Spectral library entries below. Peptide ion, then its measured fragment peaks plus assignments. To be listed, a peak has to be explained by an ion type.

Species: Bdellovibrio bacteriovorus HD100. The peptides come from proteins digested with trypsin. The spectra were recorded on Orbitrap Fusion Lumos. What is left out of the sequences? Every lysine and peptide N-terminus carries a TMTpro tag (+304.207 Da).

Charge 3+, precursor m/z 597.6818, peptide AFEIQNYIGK
136.075 20 imm(Y)
243.107 8 int. QN
305.213 19 intact tag
376.251 17 b1+
451.319 51 y1+
490.327 2 y2-H2O+
508.340 100 y2+
523.318 23 b2+
621.423 36 y3+
652.362 96 b3+
737.451 6 a4+
747.431 6 b4-H2O+
765.444 48 b4+
784.484 6 y4+
876.475 2 b5-NH3+
893.499 16 b5+
990.521 2 b6-NH3+
1007.542 15 b6+
Posterior probability: 99%